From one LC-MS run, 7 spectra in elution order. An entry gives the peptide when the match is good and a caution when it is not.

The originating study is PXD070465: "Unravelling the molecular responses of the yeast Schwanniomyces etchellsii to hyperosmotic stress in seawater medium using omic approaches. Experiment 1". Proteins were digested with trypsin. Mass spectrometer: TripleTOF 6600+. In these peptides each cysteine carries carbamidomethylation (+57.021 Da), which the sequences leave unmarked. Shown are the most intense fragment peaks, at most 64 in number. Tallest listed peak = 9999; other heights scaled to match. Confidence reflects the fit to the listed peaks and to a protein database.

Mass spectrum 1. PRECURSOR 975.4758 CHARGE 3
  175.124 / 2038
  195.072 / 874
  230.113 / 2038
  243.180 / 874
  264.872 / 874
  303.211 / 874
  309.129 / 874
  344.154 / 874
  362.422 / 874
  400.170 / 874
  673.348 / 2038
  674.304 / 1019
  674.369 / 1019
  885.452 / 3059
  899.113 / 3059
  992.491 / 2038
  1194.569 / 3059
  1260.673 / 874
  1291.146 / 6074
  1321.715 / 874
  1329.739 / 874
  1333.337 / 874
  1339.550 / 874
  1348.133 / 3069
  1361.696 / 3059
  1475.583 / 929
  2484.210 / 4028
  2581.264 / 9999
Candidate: TQNPPSQTSSQPSSHTSTQQSQTPVKR, uncertain, 60%
Neutral mass: 2923.406 Da
Marked peaks:
  175.124 / 2038 ?
  195.072 / 874 ?
  230.113 / 2038 b2
  243.180 / 874 ?
  264.872 / 874 ?
  303.211 / 874 y2
  309.129 / 874 ?
  344.154 / 874 b3
  362.422 / 874 ?
  400.170 / 874 ?
  673.348 / 2038 ?
  674.304 / 1019 ?
  674.369 / 1019 ?
  885.452 / 3059 ?
  899.113 / 3059 ?
  992.491 / 2038 y18^2
  1194.569 / 3059 ?
  1260.673 / 874 ?
  1291.146 / 6074 y24^2
  1321.715 / 874 ?
  1329.739 / 874 ?
  1333.337 / 874 ?
  1339.550 / 874 ?
  1348.133 / 3069 y25^2
  1361.696 / 3059 ?
  1475.583 / 929 ?
  2484.210 / 4028 y23
  2581.264 / 9999 y24

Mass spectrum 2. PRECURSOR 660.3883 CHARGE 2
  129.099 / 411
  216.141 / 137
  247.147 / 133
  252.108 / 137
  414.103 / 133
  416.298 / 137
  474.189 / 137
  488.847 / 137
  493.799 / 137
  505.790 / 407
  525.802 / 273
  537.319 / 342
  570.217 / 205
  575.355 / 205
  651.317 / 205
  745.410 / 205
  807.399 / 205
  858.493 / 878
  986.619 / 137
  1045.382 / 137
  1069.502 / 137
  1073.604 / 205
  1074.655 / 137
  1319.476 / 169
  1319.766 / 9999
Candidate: FVSKLAEEKIR, probable, 90%
Modifications: none
Neutral mass: 1318.762 Da
Marked peaks:
  129.099 / 411 ?
  216.141 / 137 ?
  247.147 / 133 b2
  252.108 / 137 ?
  414.103 / 133 ?
  416.298 / 137 y3
  474.189 / 137 ?
  488.847 / 137 ?
  493.799 / 137 y8^2
  505.790 / 407 ?
  525.802 / 273 ?
  537.319 / 342 y9^2
  570.217 / 205 ?
  575.355 / 205 b5
  651.317 / 205 ?
  745.410 / 205 y6
  807.399 / 205 ?
  858.493 / 878 y7
  986.619 / 137 ?
  1045.382 / 137 ?
  1069.502 / 137 ?
  1073.604 / 205 ?
  1074.655 / 137 ?
  1319.476 / 169 ?
  1319.766 / 9999 precursor

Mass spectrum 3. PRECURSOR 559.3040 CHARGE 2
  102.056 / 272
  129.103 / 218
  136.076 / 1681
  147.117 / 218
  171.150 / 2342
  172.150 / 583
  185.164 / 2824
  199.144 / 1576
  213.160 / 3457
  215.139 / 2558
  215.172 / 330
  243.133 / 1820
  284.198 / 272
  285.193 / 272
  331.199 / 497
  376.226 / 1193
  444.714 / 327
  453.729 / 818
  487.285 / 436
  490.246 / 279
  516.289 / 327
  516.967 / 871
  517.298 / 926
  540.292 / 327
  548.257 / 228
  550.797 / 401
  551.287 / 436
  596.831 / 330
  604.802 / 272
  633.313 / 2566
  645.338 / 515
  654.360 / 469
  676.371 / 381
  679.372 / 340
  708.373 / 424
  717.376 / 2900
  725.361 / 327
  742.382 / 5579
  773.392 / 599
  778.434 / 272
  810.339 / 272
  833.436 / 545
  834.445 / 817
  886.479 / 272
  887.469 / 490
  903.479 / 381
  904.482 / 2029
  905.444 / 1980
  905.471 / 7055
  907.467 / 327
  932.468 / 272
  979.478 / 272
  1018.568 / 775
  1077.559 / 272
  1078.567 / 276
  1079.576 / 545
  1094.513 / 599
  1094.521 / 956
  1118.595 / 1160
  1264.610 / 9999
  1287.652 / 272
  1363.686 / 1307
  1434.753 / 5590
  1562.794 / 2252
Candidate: LVYPENGAVR, secure, 99%
Modifications: none
Neutral mass: 1116.593 Da
Marked peaks:
  102.056 / 272 immonium E
  129.103 / 218 ?
  136.076 / 1681 immonium Y
  147.117 / 218 ?
  171.150 / 2342 ?
  172.150 / 583 ?
  185.164 / 2824 a2
  199.144 / 1576 ?
  213.160 / 3457 b2
  215.139 / 2558 ?
  215.172 / 330 ?
  243.133 / 1820 ?
  284.198 / 272 ?
  285.193 / 272 ?
  331.199 / 497 ?
  376.226 / 1193 b3
  444.714 / 327 y8-NH3^2
  453.729 / 818 ?
  487.285 / 436 ?
  490.246 / 279 ?
  516.289 / 327 y5
  516.967 / 871 ?
  517.298 / 926 ?
  540.292 / 327 ?
  548.257 / 228 ?
  550.797 / 401 precursor-NH3^2
  551.287 / 436 ?
  596.831 / 330 ?
  604.802 / 272 ?
  633.313 / 2566 ?
  645.338 / 515 y6
  654.360 / 469 ?
  676.371 / 381 ?
  679.372 / 340 ?
  708.373 / 424 ?
  717.376 / 2900 ?
  725.361 / 327 y7-NH3
  742.382 / 5579 y7
  773.392 / 599 b7
  778.434 / 272 ?
  810.339 / 272 ?
  833.436 / 545 ?
  834.445 / 817 ?
  886.479 / 272 ?
  887.469 / 490 ?
  903.479 / 381 ?
  904.482 / 2029 ?
  905.444 / 1980 y8
  905.471 / 7055 ?
  907.467 / 327 ?
  932.468 / 272 ?
  979.478 / 272 ?
  1018.568 / 775 ?
  1077.559 / 272 ?
  1078.567 / 276 ?
  1079.576 / 545 ?
  1094.513 / 599 ?
  1094.521 / 956 ?
  1118.595 / 1160 ?
  1264.610 / 9999 ?
  1287.652 / 272 ?
  1363.686 / 1307 ?
  1434.753 / 5590 ?
  1562.794 / 2252 ?

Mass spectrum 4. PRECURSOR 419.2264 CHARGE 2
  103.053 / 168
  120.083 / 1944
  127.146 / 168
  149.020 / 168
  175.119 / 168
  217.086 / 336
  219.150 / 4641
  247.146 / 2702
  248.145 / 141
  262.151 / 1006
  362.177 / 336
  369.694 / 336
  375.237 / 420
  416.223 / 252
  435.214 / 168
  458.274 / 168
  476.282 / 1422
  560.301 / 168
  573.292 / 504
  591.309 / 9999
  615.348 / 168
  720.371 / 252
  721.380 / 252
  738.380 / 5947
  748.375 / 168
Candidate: VFDTLSR, secure, 99%
Modifications: none
Neutral mass: 836.438 Da
Marked peaks:
  103.053 / 168 ?
  120.083 / 1944 immonium F
  127.146 / 168 ?
  149.020 / 168 ?
  175.119 / 168 y1
  217.086 / 336 ?
  219.150 / 4641 a2
  247.146 / 2702 b2
  248.145 / 141 ?
  262.151 / 1006 y2
  362.177 / 336 b3
  369.694 / 336 y6^2
  375.237 / 420 y3
  416.223 / 252 ?
  435.214 / 168 ?
  458.274 / 168 y4-H2O
  476.282 / 1422 y4
  560.301 / 168 ?
  573.292 / 504 ?
  591.309 / 9999 y5
  615.348 / 168 ?
  720.371 / 252 y6-H2O
  721.380 / 252 ?
  738.380 / 5947 y6
  748.375 / 168 ?

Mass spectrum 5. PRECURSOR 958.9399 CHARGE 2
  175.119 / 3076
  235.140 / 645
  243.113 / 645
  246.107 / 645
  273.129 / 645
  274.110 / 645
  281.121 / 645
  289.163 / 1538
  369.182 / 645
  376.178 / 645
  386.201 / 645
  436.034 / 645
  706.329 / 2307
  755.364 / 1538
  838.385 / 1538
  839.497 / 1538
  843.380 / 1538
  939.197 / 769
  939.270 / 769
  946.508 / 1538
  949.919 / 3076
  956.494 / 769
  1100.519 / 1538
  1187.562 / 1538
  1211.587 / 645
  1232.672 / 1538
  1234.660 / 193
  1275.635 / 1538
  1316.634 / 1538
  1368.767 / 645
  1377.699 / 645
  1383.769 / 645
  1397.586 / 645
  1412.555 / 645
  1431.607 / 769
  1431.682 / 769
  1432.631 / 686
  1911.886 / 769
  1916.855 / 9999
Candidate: ELSGVDESGSLHSSGWNR, probable, 90%
Modifications: none
Neutral mass: 1915.865 Da
Marked peaks:
  175.119 / 3076 y1
  235.140 / 645 ?
  243.113 / 645 ?
  246.107 / 645 ?
  273.129 / 645 ?
  274.110 / 645 ?
  281.121 / 645 ?
  289.163 / 1538 y2
  369.182 / 645 b4-H2O
  376.178 / 645 ?
  386.201 / 645 ?
  436.034 / 645 ?
  706.329 / 2307 y6
  755.364 / 1538 ?
  838.385 / 1538 ?
  839.497 / 1538 ?
  843.380 / 1538 y7
  939.197 / 769 ?
  939.270 / 769 ?
  946.508 / 1538 ?
  949.919 / 3076 precursor-H2O^2
  956.494 / 769 ?
  1100.519 / 1538 y10
  1187.562 / 1538 y11
  1211.587 / 645 ?
  1232.672 / 1538 ?
  1234.660 / 193 ?
  1275.635 / 1538 ?
  1316.634 / 1538 ?
  1368.767 / 645 ?
  1377.699 / 645 ?
  1383.769 / 645 ?
  1397.586 / 645 ?
  1412.555 / 645 ?
  1431.607 / 769 y13
  1431.682 / 769 ?
  1432.631 / 686 ?
  1911.886 / 769 ?
  1916.855 / 9999 ?

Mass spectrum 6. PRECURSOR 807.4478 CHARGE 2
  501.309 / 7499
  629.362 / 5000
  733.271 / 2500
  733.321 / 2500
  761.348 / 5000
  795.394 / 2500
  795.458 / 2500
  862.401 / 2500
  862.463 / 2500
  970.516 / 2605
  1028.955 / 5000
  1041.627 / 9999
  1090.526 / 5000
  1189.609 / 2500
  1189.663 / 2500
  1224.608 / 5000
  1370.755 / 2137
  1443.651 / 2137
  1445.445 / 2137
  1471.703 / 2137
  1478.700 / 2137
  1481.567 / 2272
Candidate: AATVTEWILQPAVSK, probable, 90%
Modifications: none
Neutral mass: 1612.881 Da
Marked peaks:
  501.309 / 7499 y5
  629.362 / 5000 y6
  733.271 / 2500 ?
  733.321 / 2500 ?
  761.348 / 5000 ?
  795.394 / 2500 ?
  795.458 / 2500 ?
  862.401 / 2500 ?
  862.463 / 2500 ?
  970.516 / 2605 ?
  1028.955 / 5000 ?
  1041.627 / 9999 y9
  1090.526 / 5000 ?
  1189.609 / 2500 ?
  1189.663 / 2500 ?
  1224.608 / 5000 ?
  1370.755 / 2137 y12
  1443.651 / 2137 ?
  1445.445 / 2137 ?
  1471.703 / 2137 ?
  1478.700 / 2137 ?
  1481.567 / 2272 ?

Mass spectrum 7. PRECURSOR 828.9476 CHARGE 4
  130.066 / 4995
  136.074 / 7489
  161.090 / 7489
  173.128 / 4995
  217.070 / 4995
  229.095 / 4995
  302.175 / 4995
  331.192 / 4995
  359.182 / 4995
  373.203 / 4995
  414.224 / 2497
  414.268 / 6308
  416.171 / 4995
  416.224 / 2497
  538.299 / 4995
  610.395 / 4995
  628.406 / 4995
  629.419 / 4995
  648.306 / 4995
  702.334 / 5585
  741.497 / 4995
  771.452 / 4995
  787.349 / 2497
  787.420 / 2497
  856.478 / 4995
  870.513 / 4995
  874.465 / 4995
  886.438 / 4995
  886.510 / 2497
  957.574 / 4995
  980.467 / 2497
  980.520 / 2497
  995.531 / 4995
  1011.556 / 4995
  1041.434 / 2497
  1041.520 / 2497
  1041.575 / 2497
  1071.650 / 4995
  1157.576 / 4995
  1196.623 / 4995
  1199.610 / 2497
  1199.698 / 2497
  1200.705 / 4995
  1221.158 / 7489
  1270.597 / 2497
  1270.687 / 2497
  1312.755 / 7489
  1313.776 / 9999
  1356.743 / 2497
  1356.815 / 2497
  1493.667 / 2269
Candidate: STGLTLTQAWNNANALDTKIELSELLTPGLK, probable, 90%
Modifications: none
Neutral mass: 3311.761 Da
Marked peaks:
  130.066 / 4995 ?
  136.074 / 7489 ?
  161.090 / 7489 a2
  173.128 / 4995 ?
  217.070 / 4995 ?
  229.095 / 4995 ?
  302.175 / 4995 ?
  331.192 / 4995 ?
  359.182 / 4995 ?
  373.203 / 4995 ?
  414.224 / 2497 ?
  414.268 / 6308 y4
  416.171 / 4995 ?
  416.224 / 2497 ?
  538.299 / 4995 ?
  610.395 / 4995 y6-H2O
  628.406 / 4995 y6
  629.419 / 4995 ?
  648.306 / 4995 ?
  702.334 / 5585 ?
  741.497 / 4995 y7
  771.452 / 4995 y14^2
  787.349 / 2497 ?
  787.420 / 2497 ?
  856.478 / 4995 ?
  870.513 / 4995 y8
  874.465 / 4995 ?
  886.438 / 4995 ?
  886.510 / 2497 ?
  957.574 / 4995 y9
  980.467 / 2497 ?
  980.520 / 2497 ?
  995.531 / 4995 ?
  1011.556 / 4995 ?
  1041.434 / 2497 ?
  1041.520 / 2497 b10-H2O
  1041.575 / 2497 ?
  1071.650 / 4995 ?
  1157.576 / 4995 ?
  1196.623 / 4995 ?
  1199.610 / 2497 ?
  1199.698 / 2497 y11
  1200.705 / 4995 ?
  1221.158 / 7489 ?
  1270.597 / 2497 b12-NH3
  1270.687 / 2497 ?
  1312.755 / 7489 y12
  1313.776 / 9999 ?
  1356.743 / 2497 ?
  1356.815 / 2497 ?
  1493.667 / 2269 ?